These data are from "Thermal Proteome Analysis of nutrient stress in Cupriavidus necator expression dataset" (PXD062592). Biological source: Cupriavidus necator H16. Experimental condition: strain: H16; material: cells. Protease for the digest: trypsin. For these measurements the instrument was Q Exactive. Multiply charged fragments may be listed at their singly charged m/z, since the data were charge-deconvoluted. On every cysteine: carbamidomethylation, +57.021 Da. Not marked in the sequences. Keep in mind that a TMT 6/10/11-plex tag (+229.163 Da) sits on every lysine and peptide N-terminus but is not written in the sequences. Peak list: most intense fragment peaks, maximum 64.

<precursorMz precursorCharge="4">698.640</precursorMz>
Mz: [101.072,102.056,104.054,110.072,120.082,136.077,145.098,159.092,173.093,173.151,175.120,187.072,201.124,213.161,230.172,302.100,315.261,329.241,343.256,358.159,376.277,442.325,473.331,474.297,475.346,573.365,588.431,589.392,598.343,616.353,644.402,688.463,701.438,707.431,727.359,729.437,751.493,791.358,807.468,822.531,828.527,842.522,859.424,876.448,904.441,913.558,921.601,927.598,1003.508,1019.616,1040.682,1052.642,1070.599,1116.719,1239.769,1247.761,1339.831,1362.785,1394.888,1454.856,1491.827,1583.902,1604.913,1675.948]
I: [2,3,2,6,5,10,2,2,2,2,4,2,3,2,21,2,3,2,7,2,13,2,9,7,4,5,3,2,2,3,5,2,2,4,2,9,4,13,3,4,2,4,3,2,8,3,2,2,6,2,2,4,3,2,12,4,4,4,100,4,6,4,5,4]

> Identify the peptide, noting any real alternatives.
DM[+15.9949]QNGIVLAIEDMNATKPK
How sure: very strong, 99%
Lower-ranked matches: none close

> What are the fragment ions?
{"y1": 376.277, "y2": 473.331, "y6": 1116.719, "y7": 1247.761, "y8": 1362.785, "y9": 1491.827, "y10": 1604.913, "y11": 1675.948, "b5": 791.358, "b6": 904.441, "b7": 1003.508, "b5-CH4SO": 727.359, "a6": 876.448, "IED internal": 358.159, "Imm-Q": 101.072, "Imm-E": 102.056, "Imm-M": 104.054, "intact tag": 230.172}

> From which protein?
ABC-type transporter, periplasmic component: HAAT family (H16_A3630, Q0K5N4), residues 50 to 68.

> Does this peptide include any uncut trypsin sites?
Zero missed sites.